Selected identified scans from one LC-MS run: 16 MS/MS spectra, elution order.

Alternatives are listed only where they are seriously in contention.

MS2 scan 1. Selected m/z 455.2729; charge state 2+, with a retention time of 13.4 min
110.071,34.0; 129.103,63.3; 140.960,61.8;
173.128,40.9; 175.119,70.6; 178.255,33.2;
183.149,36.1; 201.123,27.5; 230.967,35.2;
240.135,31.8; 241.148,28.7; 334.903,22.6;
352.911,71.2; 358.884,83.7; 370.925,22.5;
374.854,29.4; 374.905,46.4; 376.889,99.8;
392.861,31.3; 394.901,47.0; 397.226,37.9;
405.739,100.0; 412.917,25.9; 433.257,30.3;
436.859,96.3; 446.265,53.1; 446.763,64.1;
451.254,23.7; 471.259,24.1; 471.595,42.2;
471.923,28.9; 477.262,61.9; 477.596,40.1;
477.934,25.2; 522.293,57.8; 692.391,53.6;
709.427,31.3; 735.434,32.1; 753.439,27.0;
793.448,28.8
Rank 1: VTGIAHRR, 90%
Explained peaks:
y1	175.119
y6	709.427
y7++	405.739
b2	201.123
b7	735.434
y3-NH3	451.254
y4-NH3	522.293
y6-NH3	692.391
y7-NH3	793.448
y7-NH3++	397.226
b3-H2O	240.135
a2	173.128
precursor-H2O++	446.265
precursor-NH3++	446.763
imm(H)	110.071

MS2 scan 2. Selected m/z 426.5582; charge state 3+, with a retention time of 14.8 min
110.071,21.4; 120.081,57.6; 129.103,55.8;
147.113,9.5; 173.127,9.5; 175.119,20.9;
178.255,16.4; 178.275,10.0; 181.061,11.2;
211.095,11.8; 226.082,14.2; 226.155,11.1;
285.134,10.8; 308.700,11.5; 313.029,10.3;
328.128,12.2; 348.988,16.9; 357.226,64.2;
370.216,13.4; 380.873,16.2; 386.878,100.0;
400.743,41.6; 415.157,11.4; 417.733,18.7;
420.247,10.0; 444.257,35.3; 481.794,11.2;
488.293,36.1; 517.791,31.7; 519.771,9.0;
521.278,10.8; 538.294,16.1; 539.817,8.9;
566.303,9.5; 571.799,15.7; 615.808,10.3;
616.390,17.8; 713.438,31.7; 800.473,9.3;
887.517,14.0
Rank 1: ENFSSPKNAKR, 99%
Explained peaks:
y1	175.119
y4	488.293
y5	616.390
y5++	308.700
y6	713.438
y6++	357.226
y7	800.473
y7++	400.743
y8	887.517
y8++	444.257
y9++	517.791
y10-NH3++	566.303
b2-H2O	226.082
int. PK	226.155
imm(F)	120.081

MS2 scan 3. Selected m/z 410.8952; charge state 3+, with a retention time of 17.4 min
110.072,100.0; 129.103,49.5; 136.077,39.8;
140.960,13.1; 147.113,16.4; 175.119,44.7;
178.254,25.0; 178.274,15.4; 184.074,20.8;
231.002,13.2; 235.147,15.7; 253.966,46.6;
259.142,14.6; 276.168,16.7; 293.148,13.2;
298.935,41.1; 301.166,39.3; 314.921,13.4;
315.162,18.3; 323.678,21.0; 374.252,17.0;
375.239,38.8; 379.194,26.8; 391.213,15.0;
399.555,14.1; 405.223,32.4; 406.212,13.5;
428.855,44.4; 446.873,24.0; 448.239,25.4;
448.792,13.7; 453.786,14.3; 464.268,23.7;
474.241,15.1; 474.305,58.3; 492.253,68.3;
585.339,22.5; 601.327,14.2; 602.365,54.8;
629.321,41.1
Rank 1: RAYTHQVVTR, 99%
Explained peaks:
y1	175.119
y2	276.168
y3	375.239
y4	474.305
y5	602.365
b3	391.213
b4	492.253
b5	629.321
b5++	315.162
b6++	379.194
y2-NH3	259.142
y5-NH3	585.339
b4-H2O	474.241
a5	601.327
precursor-NH3+++	405.223
imm(H)	110.072
imm(Y)	136.077

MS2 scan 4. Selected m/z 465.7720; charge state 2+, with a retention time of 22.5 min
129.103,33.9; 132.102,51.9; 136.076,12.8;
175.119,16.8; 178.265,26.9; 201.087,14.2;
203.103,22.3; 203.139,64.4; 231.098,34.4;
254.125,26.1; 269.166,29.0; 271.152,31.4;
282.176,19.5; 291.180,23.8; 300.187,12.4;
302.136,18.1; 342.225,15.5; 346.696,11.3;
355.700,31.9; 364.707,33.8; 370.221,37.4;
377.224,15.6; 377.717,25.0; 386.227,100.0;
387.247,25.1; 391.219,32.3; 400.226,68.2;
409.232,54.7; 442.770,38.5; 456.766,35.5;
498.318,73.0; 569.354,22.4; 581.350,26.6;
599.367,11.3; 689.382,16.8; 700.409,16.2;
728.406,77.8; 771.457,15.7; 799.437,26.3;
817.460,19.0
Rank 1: NRVKTEAL, 99%
Explained peaks:
y1	132.102
y2	203.139
b2	271.152
b3	370.221
b4	498.318
b5	599.367
b5++	300.187
b6	728.406
b6++	364.707
b7	799.437
b7++	400.226
b2-NH3	254.125
b5-H2O	581.350
b5-H2O++	291.180
b6-H2O++	355.700
b7-H2O++	391.219
a3	342.225
a6	700.409
precursor-H2O++	456.766
int. EA	201.087
int. TE-CO	203.103
int. TE	231.098
int. TEA	302.136

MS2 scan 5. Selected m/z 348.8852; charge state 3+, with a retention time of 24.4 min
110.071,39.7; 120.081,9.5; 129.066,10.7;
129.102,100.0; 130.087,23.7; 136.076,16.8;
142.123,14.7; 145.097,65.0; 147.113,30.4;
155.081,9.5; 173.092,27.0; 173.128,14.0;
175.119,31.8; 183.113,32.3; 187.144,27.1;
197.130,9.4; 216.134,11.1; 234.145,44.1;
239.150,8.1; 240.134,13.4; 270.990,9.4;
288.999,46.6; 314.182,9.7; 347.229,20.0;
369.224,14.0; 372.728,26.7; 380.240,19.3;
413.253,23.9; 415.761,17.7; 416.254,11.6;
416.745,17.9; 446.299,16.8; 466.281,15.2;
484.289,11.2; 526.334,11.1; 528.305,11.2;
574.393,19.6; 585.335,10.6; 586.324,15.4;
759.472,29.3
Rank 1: ITAGQKVISK, 99%
Explained peaks:
y1	147.113
y2	234.145
y3	347.229
y4	446.299
y5	574.393
y7	759.472
y7++	380.240
y8++	415.761
y9++	466.281
y1-H2O	129.102
y1-NH3	130.087
y2-H2O	216.134
b2-H2O	197.130
a2	187.144
int. GQK	314.182
int. GQKV	413.253

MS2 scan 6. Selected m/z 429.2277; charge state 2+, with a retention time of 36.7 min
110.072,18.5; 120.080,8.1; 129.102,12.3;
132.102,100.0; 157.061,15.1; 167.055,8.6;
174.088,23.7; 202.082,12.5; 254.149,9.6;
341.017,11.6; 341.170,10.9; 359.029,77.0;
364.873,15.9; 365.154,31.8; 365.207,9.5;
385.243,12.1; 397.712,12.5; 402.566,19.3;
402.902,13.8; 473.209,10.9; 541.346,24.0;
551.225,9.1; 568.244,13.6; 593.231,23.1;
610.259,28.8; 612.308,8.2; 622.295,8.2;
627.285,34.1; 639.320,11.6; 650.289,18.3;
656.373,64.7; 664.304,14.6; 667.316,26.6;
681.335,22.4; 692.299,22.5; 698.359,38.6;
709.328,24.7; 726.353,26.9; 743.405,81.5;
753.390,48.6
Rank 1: NSDRPGVL, 99%
Explained peaks:
y1	132.102
y4	385.243
y5	541.346
y6	656.373
y7	743.405
b2	202.082
b4	473.209
b6	627.285
b7	726.353
b6-NH3	610.259
b7-NH3	709.328
a2	174.088
a7	698.359
int. PGV	254.149

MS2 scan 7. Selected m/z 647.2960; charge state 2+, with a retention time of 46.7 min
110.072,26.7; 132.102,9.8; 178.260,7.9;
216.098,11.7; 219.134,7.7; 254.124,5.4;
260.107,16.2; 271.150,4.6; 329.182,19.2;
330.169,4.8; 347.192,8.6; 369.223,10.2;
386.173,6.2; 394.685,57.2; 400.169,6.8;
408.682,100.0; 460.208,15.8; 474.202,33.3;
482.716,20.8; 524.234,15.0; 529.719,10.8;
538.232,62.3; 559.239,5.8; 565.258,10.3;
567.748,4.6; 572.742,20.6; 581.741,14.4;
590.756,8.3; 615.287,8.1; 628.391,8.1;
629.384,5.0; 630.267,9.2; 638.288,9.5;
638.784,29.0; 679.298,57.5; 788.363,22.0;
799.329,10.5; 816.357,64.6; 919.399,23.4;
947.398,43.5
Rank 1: NRYMNHMQSL, 99%
Explained peaks:
y1	132.102
y2	219.134
y3	347.192
y5	615.287
b2	271.150
b4	565.258
b5	679.298
b6	816.357
b6++	408.682
b7	947.398
b7++	474.202
b8++	538.232
y3-H2O	329.182
y3-NH3	330.169
b2-NH3	254.124
b6-NH3	799.329
b6-NH3++	400.169
b8-NH3++	529.719
b9-H2O++	572.742
a6	788.363
a7	919.399
precursor-H2O++	638.288
precursor-NH3++	638.784
int. QS	216.098
int. MQ	260.107
imm(H)	110.072

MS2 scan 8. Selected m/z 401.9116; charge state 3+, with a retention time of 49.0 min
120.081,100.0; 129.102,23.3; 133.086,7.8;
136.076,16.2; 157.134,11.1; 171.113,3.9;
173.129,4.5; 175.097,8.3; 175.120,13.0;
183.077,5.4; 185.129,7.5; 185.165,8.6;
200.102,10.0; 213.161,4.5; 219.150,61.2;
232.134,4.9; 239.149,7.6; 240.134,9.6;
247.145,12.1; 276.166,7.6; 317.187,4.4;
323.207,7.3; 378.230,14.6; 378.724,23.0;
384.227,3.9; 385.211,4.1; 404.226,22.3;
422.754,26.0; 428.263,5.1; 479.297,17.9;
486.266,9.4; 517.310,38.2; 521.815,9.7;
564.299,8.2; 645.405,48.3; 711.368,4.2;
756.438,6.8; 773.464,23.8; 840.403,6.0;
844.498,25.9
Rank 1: FVIAQKIQTR, 99%
Explained peaks:
y1	175.120
y2	276.166
y3	404.226
y4	517.310
y5	645.405
y5++	323.207
y6	773.464
y7	844.498
y7++	422.754
y8++	479.297
b2	247.145
y6-NH3	756.438
y6-H2O++	378.230
y6-NH3++	378.724
a2	219.150
int. IA-CO	157.134
int. IA	185.129
int. VI-CO	185.165
int. AQ	200.102
int. VI	213.161
imm(F)	120.081

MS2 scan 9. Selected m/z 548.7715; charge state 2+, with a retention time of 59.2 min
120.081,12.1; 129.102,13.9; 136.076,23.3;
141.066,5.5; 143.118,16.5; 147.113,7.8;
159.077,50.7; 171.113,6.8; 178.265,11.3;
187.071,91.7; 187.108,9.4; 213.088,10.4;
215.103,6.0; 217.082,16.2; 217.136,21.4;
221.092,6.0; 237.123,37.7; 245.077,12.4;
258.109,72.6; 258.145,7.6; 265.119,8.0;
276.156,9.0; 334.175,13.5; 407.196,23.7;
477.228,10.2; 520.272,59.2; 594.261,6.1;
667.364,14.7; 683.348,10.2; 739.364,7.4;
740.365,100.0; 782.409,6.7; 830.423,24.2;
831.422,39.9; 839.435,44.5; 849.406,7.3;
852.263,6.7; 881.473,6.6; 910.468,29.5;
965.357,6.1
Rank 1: DAAVGYIMEK, 99%
Explained peaks:
y1	147.113
y2	276.156
y3	407.196
y5	683.348
y6	740.365
y7	839.435
y8	910.468
b2	187.071
b3	258.109
y1-H2O	129.102
y2-H2O	258.145
a2	159.077
int. AV-CO	143.118
int. AV	171.113
int. GY	221.092
int. GYI	334.175
imm(Y)	136.076

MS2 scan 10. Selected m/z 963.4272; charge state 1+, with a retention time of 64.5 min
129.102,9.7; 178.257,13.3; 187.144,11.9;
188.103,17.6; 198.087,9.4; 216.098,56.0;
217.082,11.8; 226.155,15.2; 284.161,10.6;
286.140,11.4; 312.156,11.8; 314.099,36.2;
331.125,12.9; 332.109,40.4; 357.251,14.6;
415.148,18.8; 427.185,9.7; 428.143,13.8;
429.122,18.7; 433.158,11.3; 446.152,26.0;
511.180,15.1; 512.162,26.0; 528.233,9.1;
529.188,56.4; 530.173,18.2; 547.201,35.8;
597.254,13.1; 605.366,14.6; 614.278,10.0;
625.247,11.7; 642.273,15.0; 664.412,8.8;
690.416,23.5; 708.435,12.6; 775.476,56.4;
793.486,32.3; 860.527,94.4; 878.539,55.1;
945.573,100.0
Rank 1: NTDDTIGDL, 99%
Explained peaks:
b2	216.098
b3	331.125
b4	446.152
b5	547.201
y3-H2O	286.140
b4-H2O	428.143
b4-NH3	429.122
b5-H2O	529.188
b5-NH3	530.173
b6-H2O	642.273
a2	188.103
int. TDD-H2O	314.099
int. TDD	332.109
int. TDDT	433.158

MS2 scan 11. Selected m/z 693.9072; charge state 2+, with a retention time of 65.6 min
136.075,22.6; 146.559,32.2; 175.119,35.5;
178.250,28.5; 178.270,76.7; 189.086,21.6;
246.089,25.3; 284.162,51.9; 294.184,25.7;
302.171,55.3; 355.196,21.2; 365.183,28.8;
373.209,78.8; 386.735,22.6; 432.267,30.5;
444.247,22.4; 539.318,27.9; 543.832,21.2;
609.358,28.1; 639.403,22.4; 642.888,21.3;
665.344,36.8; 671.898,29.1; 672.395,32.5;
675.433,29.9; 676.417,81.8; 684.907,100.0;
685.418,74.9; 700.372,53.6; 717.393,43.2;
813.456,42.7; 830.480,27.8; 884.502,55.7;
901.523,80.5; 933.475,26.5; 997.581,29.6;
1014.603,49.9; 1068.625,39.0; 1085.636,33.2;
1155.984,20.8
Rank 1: STIALALGVERTR, 99%
Explained peaks:
y1	175.119
y3	432.267
y6	717.393
y7	830.480
y8	901.523
y9	1014.603
y10	1085.636
b2	189.086
b3	302.171
b4	373.209
y6-NH3	700.372
y7-NH3	813.456
y8-NH3	884.502
y9-NH3	997.581
y10-NH3	1068.625
b3-H2O	284.162
b4-H2O	355.196
b6-H2O	539.318
precursor-H2O++	684.907

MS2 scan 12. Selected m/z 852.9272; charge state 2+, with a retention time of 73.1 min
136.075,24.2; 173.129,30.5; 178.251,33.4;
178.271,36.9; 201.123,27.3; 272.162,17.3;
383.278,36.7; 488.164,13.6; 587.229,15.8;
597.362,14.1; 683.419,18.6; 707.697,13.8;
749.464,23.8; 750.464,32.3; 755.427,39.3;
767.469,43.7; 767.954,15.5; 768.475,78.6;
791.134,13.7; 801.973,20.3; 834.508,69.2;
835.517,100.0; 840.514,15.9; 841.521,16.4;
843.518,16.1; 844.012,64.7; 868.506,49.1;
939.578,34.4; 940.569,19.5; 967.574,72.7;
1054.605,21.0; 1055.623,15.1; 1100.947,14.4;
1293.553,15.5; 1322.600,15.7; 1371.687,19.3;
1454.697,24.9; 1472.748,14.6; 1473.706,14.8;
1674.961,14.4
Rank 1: RILPGSMIVSSDDTVD, 90%
Explained peaks:
y13	1322.600
b3	383.278
b7	755.427
b8	868.506
b9	967.574
b10	1054.605
b13	1371.687
b14	1472.748
a8	840.514
a9	939.578
a8 M+1	841.521

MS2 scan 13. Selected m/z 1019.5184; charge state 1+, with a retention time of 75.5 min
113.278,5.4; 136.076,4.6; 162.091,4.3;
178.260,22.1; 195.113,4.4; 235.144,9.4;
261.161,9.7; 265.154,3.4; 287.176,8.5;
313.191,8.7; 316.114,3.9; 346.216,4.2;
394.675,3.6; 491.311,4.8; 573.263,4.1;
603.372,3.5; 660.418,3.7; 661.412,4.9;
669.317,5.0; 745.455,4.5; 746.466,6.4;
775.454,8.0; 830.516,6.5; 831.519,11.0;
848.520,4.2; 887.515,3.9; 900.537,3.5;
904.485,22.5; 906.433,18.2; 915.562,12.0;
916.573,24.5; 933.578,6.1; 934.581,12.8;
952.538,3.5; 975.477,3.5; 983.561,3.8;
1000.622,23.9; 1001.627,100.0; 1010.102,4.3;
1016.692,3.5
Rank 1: DEATRLMAL, 90%
Explained peaks:
y5	603.372
y7	775.454
y8	904.485
b3	316.114
b5	573.263
b6-NH3	669.317

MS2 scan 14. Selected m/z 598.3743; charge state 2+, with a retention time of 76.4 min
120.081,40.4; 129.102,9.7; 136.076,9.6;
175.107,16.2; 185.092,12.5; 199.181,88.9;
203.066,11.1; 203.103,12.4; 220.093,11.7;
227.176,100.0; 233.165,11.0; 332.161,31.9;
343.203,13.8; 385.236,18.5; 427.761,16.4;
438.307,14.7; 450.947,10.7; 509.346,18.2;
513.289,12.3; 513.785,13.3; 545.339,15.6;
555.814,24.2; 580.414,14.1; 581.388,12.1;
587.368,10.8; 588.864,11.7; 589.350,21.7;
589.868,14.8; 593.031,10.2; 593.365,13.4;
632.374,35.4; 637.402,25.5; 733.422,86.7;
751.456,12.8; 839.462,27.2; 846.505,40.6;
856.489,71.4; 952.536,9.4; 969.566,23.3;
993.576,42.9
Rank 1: LIIPKVLAQNS, 90%
Explained peaks:
y2	220.093
y8	856.489
y9	969.566
b2	227.176
y2-NH3	203.066
y8-NH3	839.462
y9-NH3	952.536
a2	199.181
precursor-NH3++	589.868
int. IPKV	438.307
int. PKVLA	509.346
int. PKVLAQ	637.402

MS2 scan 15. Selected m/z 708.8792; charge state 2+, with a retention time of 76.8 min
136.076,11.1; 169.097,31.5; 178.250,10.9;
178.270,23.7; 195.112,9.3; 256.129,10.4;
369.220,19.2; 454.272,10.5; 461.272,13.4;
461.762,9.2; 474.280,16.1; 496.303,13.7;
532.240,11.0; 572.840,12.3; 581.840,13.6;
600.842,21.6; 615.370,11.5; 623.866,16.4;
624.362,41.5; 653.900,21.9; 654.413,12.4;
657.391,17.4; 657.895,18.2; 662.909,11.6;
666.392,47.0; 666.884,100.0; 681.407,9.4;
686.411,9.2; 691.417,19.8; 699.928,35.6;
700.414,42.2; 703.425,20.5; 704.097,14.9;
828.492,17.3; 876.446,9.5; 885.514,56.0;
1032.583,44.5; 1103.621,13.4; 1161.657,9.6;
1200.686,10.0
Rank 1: TDPAFGSSGRPLLV, 90%
Explained peaks:
y8	828.492
y9	885.514
y10	1032.583
y11	1103.621
y12++	600.842
b5	532.240

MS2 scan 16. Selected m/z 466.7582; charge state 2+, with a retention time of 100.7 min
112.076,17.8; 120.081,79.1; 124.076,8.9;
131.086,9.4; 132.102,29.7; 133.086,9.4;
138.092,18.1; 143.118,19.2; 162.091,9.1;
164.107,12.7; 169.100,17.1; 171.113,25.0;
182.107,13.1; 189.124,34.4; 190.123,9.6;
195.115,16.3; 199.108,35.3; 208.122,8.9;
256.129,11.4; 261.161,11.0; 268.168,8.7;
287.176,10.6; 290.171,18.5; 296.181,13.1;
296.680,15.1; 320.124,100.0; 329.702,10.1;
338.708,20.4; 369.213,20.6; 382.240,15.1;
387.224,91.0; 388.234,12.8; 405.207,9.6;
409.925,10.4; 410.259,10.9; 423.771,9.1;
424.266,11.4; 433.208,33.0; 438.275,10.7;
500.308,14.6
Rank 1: DGFLLPTGL, 99%
Explained peaks:
y1	132.102
y2	189.124
y3	290.171
y4	387.224
y5	500.308
b3	320.124
b4	433.208
y2-H2O	171.113
y4-H2O	369.213
int. PT	199.108
int. PTG	256.129
int. FL	261.161
imm(F)	120.081

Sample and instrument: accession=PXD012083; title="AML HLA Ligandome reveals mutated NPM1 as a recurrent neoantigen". The sample comes from Homo sapiens. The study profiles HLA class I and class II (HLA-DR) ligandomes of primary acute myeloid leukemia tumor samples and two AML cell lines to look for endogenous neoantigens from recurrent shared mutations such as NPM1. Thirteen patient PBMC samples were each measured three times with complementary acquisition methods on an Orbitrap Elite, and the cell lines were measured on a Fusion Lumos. Conditions of this sample: clinical group: acute myeloid leukemia; extract: HLA-bound peptides (immunoprecipitation). Digestion: none; peptides measured without protease treatment. The fragments were produced by HCD.